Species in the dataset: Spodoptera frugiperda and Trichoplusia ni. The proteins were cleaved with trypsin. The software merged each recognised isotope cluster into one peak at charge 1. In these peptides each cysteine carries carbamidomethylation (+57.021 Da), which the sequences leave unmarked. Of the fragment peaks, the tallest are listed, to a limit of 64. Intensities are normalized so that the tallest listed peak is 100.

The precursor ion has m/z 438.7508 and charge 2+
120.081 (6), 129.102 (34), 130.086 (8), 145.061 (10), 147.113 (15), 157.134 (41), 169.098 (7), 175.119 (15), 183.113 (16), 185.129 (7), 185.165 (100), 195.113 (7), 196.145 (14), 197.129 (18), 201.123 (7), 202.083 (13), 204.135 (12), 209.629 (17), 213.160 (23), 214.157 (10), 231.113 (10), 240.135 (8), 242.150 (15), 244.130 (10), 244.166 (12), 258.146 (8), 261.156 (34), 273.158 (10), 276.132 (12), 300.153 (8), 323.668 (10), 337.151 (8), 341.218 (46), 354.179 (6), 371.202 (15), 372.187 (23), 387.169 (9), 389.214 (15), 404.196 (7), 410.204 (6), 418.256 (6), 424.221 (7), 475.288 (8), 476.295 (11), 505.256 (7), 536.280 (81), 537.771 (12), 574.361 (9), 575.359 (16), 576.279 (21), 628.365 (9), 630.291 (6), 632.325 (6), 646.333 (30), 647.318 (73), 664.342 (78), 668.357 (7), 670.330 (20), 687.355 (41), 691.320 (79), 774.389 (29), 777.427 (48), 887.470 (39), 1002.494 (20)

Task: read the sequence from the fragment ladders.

The precursor appears at m/z 438.7508 with charge 2+; its neutral mass is 875.487 Da.

From a start of water plus a proton (19.018), the y ions read from the C-terminal end:
y1 147.113: +128.095 = K
y2 261.156: +114.043 = N
y3 389.214: +128.058 = Q
y4 536.280: +147.066 = F
y5 664.342: +128.062 = Q
y6 777.427: +113.085 = L/I
MH+ exceeds the last y ion by 99.07, corresponding to V

The b ladder begins at 1.007 (a proton) and is read from the N-terminus:
b2 213.160: +212.153 = perhaps L/I + V (order unknown)
b3 341.218: +128.058 = Q

With a calculated mass of 875.487 Da, VLQFQNK is the matched peptide. Note that the steps do not separate L from I.

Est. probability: 99%
Interpreted peaks:
185.17 a2
536.28 y4
664.34 y5
647.32 y5-NH3
777.43 y6
341.22 b3
261.16 y2
129.10 y1-H2O
372.19 y3-NH3
213.16 b2
389.21 y3
242.15 internal LQ
371.20 y3-H2O
147.11 y1
276.13 internal QF
214.16 internal LQ-CO
244.13 y2-NH3
130.09 y1-NH3
404.20 internal QFQ
120.08 immonium F